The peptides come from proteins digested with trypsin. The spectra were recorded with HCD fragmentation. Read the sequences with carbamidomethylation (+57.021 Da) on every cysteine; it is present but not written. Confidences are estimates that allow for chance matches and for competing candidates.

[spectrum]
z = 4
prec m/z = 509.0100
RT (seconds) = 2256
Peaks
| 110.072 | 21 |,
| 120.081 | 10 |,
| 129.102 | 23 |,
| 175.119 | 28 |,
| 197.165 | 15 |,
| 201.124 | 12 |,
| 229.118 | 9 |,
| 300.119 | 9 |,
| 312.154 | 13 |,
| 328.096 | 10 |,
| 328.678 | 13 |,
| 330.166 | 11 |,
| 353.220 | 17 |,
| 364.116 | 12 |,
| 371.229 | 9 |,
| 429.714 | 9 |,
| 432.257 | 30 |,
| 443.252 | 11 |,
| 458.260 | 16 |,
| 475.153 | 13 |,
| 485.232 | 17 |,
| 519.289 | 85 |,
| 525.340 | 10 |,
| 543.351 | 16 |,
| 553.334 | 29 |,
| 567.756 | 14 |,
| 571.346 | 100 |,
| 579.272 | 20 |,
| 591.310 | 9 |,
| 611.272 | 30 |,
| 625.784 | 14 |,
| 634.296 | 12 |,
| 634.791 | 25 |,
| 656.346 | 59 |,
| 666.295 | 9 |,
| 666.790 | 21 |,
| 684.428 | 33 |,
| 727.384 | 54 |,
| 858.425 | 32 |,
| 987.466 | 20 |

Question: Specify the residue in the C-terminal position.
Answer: The residue is arginine (R).

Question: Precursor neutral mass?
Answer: (m/z − 1.00728) × 4 = 2032.011 Da.

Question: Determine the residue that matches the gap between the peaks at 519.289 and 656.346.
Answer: They sit 137.057 apart, and that matches histidine (H) (residue mass 137.059).

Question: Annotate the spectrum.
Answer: [(175.119, "y(1)"), (432.257, "y(4)"), (519.289, "y(5)"), (656.346, "y(6)"), (328.678, "y(6) 2+"), (727.384, "y(7)"), (858.425, "y(8)"), (429.714, "y(8) 2+"), (987.466, "y(9)"), (567.756, "y(10) 2+"), (611.272, "y(11) 2+"), (371.229, "b(3)"), (458.260, "b(4)"), (571.346, "b(5)"), (684.428, "b(6)"), (485.232, "y(9)-H2O 2+"), (579.272, "y(11)-CH4SO 2+"), (666.295, "y(12)-H2O 2+"), (666.790, "y(12)-NH3 2+"), (353.220, "b(3)-H2O"), (553.334, "b(5)-H2O"), (543.351, "a(5)"), (201.124, "internal SL"), (312.154, "internal LES-H2O"), (330.166, "internal LES"), (364.116, "internal SM[Oxidation]E"), (443.252, "internal LESL"), (110.072, "immonium H")]

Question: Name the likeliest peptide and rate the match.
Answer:
1. KLESLLQSM[Oxidation]EMAHSGSLR, confident

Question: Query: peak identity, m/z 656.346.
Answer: m/z 656.346 is labelled y(6), which refers to the last 6 residues (HSGSLR), charge 1+.

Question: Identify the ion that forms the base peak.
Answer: That peak, m/z 571.346, is b(5): the first 5 residues (KLESL), charge 1+.

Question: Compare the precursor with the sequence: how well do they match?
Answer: The theoretical value, m/z 509.0093, yields a relative error of +1.3 ppm.

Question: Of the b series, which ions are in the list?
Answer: b3, b4, b5 and b6.